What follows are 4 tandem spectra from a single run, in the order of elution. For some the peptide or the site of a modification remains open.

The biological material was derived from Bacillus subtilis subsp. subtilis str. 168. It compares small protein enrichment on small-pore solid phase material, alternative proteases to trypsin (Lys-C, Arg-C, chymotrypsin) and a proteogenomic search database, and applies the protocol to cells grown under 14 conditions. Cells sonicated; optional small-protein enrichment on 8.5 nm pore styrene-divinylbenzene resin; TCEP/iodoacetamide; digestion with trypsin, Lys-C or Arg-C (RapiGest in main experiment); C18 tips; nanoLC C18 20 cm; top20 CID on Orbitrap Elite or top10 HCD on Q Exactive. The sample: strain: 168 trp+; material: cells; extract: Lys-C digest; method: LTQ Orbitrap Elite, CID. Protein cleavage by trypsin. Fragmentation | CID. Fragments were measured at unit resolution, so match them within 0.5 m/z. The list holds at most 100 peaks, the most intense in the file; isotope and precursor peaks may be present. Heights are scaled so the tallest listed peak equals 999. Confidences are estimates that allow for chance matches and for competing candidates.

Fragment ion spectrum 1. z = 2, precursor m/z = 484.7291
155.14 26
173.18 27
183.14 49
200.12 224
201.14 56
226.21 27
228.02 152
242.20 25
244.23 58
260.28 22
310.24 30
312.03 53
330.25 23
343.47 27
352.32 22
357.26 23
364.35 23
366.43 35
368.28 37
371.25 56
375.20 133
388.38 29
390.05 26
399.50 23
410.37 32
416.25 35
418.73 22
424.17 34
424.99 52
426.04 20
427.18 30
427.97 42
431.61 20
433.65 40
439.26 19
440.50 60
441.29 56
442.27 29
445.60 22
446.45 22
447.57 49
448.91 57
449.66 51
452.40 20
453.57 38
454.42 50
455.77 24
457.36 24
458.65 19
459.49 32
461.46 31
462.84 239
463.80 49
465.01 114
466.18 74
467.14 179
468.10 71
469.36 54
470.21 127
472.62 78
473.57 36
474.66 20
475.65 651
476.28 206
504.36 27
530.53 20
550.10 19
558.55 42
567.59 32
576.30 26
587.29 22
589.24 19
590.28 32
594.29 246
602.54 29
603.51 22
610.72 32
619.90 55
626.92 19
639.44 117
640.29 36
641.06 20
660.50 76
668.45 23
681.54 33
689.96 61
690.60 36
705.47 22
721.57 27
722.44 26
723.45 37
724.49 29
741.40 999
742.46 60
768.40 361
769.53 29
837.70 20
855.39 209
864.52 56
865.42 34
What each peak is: 465.01 y(3), 594.29 y(4), 375.20 b(3), 576.30 y(4)-H2O, 228.02 b(2)-H2O, 475.65 precursor-H2O^2+
Match: MNEEFKK(carb) (tentative, 55%); MNEEFK(carb)K (speculative, 30%)
Positional isomers that this scan does not fully resolve.
Precursor neutral mass: 967.444 Da

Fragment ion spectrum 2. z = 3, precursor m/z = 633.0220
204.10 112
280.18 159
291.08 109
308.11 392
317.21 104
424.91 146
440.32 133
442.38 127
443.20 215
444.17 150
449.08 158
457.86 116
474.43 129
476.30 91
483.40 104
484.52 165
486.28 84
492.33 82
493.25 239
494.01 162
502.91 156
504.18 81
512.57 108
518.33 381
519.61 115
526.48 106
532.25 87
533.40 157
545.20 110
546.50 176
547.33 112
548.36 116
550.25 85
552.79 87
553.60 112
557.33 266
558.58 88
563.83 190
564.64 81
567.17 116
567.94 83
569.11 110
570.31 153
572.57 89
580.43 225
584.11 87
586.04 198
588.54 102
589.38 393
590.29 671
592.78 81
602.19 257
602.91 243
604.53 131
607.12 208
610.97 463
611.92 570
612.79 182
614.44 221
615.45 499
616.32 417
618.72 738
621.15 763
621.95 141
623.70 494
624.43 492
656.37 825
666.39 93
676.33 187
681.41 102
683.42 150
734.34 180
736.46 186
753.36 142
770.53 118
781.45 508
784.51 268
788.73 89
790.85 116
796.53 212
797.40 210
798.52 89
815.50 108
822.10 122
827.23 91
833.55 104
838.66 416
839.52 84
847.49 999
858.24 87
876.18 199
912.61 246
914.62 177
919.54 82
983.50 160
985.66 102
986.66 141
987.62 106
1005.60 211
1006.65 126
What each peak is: 204.10 y(2), 317.21 y(3), 656.37 y(6), 784.51 y(7), 912.61 y(8), 983.50 y(9), 492.33 y(9)^2+, 443.20 b(3), 815.50 b(7), 914.62 b(8), 457.86 b(8)^2+, 985.66 b(9), 493.25 b(9)^2+, 557.33 b(10)^2+, 621.15 b(11)^2+, 734.34 b(13)^2+, 847.49 b(15)^2+, 876.18 b(16)^2+, 838.66 b(15)-H2O^2+
Match: (carb)-DRKLSATVAQQPELIGK (fair, 75%)
Precursor neutral mass: 1896.044 Da

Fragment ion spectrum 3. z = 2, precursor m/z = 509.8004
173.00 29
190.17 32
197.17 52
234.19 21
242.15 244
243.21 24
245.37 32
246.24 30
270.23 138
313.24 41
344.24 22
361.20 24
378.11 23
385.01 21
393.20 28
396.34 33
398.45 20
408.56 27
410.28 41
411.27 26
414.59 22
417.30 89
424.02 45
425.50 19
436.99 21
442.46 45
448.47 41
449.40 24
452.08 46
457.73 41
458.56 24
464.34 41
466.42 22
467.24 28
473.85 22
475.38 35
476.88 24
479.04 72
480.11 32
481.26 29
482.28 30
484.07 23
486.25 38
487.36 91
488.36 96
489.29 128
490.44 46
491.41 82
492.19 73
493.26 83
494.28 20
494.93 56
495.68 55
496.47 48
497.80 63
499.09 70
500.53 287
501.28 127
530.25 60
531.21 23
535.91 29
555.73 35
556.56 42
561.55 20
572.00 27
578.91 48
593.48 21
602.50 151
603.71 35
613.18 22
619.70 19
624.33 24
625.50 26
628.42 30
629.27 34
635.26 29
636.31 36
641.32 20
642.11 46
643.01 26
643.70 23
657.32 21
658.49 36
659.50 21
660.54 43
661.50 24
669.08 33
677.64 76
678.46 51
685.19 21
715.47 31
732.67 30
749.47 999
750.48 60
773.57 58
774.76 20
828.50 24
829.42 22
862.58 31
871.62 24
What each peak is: 246.24 y(2), 361.20 y(3), 489.29 y(4), 602.50 y(5), 749.47 y(6), 862.58 y(7), 270.23 b(2), 417.30 b(3), 658.49 b(5), 344.24 y(3)-NH3, 242.15 a(2), 490.44 y(4) iso1, 750.48 y(6) iso1
Match: (cam)-VIFLQDVK (good, 85%)
Precursor mass error: +0.4 ppm
Precursor neutral mass: 1017.586 Da

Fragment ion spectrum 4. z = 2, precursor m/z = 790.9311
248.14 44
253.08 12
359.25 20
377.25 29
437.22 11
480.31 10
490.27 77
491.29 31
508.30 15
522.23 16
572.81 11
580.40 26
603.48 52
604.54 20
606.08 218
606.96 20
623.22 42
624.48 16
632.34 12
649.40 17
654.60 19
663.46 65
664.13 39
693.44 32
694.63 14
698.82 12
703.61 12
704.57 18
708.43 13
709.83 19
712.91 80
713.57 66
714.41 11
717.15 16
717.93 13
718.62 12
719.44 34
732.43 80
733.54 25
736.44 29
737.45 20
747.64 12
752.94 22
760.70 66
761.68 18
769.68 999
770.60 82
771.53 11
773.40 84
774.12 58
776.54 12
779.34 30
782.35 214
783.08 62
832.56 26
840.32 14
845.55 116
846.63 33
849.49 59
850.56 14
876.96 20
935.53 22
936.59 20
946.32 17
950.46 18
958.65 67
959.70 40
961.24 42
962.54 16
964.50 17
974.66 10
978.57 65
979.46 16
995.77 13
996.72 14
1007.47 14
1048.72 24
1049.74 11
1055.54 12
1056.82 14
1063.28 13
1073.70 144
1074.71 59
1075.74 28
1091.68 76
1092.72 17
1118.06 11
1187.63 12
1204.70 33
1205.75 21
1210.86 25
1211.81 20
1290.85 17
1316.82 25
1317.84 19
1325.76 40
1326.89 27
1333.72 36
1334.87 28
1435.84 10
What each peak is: 248.14 y(2), 377.25 y(3), 603.48 y(5), 732.43 y(6), 845.55 y(7), 958.65 y(8), 1073.70 y(9), 1210.86 y(10), 606.08 y(10)^2+, 1325.76 y(11), 663.46 y(11)^2+, 712.91 y(12)^2+, 623.22 b(5), 736.44 b(6), 849.49 b(7), 978.57 b(8), 1091.68 b(9), 1204.70 b(10), 1333.72 b(11), 359.25 y(3)-H2O, 604.54 y(5) iso1, 733.54 y(6) iso1, 846.63 y(7) iso1, 850.56 b(7) iso1, 959.70 y(8) iso1, 979.46 b(8) iso1, 1074.71 y(9) iso1, 1092.72 b(9) iso1, 1205.75 b(10) iso1, 1211.81 y(10) iso1, 1326.89 y(11) iso1, 1334.87 b(11) iso1
Match: (carb)-LVDHDIIEILETK (good, 85%)
Precursor mass error: +1.2 ppm
Precursor neutral mass: 1579.848 Da